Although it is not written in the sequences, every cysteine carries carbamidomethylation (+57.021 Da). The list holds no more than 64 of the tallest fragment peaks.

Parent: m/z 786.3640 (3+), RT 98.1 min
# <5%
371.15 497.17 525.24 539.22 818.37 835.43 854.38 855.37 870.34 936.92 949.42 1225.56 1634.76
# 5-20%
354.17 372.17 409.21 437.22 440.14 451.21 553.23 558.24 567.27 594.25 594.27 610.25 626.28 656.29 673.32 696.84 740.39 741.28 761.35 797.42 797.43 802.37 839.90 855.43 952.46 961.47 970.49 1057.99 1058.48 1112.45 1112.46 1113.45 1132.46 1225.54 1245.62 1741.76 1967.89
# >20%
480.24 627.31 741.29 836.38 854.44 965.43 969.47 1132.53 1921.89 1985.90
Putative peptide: ELEPFGYEM[Oxidation]LYDGGLFAFDK (very high)
Modified residues: oxidation on M9 | Molecular formula: C111H153N21O34S | Explained intensity: 77% | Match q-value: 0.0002 | Measured neutral mass: 2356.070 Da
Matched peaks:
m/z 354.17: b3-H2O
m/z 372.17: b3
m/z 409.21: y3
m/z 451.21: b4-H2O
m/z 480.24: y4
m/z 497.17: int. GYEM[Oxidation]
m/z 539.22: int. M[Oxidation]LYD
m/z 553.23: int. YEM[Oxidation]L
m/z 594.25: int. PFGYE
m/z 627.31: y5
m/z 673.32: b6
m/z 696.84: y12²⁺
m/z 740.39: y6
m/z 741.29: int. PFGYEM[Oxidation]
m/z 761.35: y13²⁺
m/z 797.42: y7
m/z 818.37: b7-H2O
m/z 836.38: b7
m/z 854.44: y8
m/z 952.46: y9-NH3
m/z 965.43: b8
m/z 969.47: y9
m/z 1057.99: y18²⁺
m/z 1112.46: b9
m/z 1132.53: y10
m/z 1225.54: b10
m/z 1245.62: y11
m/z 1741.76: y15
m/z 1921.89: y17-CH4SO
m/z 1967.89: y17-H2O
m/z 1985.90: y17

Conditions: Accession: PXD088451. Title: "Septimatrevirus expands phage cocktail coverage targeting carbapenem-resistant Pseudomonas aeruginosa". Digestion enzyme: trypsin. The instrument used was timsTOF HT.